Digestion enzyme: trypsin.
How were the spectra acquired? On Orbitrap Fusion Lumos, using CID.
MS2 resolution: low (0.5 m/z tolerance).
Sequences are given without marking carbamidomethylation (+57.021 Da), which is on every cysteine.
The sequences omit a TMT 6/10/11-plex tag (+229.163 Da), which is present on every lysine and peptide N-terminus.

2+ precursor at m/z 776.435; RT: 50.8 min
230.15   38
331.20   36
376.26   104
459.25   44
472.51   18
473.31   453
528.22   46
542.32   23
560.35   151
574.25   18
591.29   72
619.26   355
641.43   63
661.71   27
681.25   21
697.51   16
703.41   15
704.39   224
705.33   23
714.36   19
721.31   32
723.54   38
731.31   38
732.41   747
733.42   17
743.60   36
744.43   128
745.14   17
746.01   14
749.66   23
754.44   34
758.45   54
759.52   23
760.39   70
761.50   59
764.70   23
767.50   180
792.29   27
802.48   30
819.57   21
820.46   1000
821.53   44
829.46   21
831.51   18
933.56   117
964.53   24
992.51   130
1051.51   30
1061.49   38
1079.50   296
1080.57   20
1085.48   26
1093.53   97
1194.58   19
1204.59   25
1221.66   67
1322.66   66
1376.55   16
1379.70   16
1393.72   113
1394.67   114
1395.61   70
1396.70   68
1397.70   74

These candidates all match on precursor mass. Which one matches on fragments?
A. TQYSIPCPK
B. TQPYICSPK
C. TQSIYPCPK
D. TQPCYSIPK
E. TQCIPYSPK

Answer: E

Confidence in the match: confident
Marked peaks:
376.26: y1
473.31: y2
560.35: y3
723.54: y4
820.46: y5
933.56: y6
1093.53: y7
1221.66: y8
331.20: b1
459.25: b2
619.26: b3
732.41: b4
829.46: b5
992.51: b6
1079.50: b7
542.32: y3-H2O
802.48: y5-H2O
1204.59: y8-NH3
714.36: b4-H2O
1061.49: b7-H2O
591.29: a3
704.39: a4
964.53: a6
1051.51: a7
767.50: precursor-H2O 2+
733.42: b4 13C
821.53: y5 13C
1080.57: b7 13C